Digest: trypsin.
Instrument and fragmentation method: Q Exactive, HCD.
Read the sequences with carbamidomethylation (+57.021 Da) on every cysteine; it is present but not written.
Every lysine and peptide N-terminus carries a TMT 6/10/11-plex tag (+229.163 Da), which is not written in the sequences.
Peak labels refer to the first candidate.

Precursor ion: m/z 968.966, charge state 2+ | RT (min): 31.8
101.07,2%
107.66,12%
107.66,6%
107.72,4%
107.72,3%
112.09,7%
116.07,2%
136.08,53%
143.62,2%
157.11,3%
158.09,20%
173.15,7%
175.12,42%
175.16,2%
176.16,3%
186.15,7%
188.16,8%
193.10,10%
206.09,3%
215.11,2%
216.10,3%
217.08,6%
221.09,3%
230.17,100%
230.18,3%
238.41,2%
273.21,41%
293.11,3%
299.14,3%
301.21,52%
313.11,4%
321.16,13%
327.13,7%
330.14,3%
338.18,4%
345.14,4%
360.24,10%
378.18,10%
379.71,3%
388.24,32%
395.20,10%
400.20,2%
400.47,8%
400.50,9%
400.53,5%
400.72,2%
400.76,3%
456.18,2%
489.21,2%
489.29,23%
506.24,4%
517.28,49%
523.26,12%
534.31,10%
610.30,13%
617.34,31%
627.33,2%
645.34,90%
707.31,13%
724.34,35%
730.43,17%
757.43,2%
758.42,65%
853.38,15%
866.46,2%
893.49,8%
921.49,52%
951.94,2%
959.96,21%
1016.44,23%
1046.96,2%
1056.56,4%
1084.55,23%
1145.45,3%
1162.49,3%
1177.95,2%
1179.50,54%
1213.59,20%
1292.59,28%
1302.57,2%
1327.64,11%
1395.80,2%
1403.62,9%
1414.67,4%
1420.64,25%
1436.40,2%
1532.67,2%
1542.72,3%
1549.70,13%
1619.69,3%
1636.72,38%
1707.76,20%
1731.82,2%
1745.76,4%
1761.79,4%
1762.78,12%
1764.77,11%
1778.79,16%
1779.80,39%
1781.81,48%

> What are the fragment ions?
{"230.17": "tag ion", "645.34": "b4+", "758.42": "b5+", "1179.50": "y9+", "136.08": "Y immonium", "301.21": "b1+", "921.49": "b6+", "517.28": "b3+", "175.12": "y1+", "273.21": "a1+", "1636.72": "y13+", "724.34": "y6+", "388.24": "b2+", "617.34": "a4+", "1292.59": "y10+", "1420.64": "y11+", "489.29": "a3+", "1084.55": "b7+", "1016.44": "y8+", "959.96": "precursor-H2O++", "158.09": "y1-NH3+", "1213.59": "b8+", "730.43": "a5+", "853.38": "y7+", "707.31": "y6-NH3+", "1549.70": "y12+", "321.16": "y2-NH3+", "610.30": "y5+", "523.26": "y4+", "1327.64": "b9+", "360.24": "a2+", "193.10": "int. GY-CO", "395.20": "y3+", "378.18": "y3-NH3+", "1403.62": "y11-NH3+", "893.49": "a6+", "327.13": "int. YY", "112.09": "R-NH3 immonium", "217.08": "int. SE", "1056.56": "a7+", "506.24": "y4-NH3+", "345.14": "int. SEQ", "1414.67": "b10+", "338.18": "y2+", "1162.49": "y9-NH3+", "293.11": "int. YE", "330.14": "int. NSQ", "299.14": "int. YY-CO", "216.10": "int. SQ", "1542.72": "b11+", "221.09": "int. GY", "1619.69": "y13-NH3+", "157.11": "y1-H2O+", "101.07": "Q immonium", "456.18": "int. YYE", "627.33": "b4-H2O+", "1532.67": "y12-NH3+"}

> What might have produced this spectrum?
{"ASEQIYYENSQGYR": "99%"}

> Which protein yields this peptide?
Anthrax toxin receptor 1 (Antxr1, Q0PMD2), residues 125 to 138 (not unique: other genes encoding it, 1).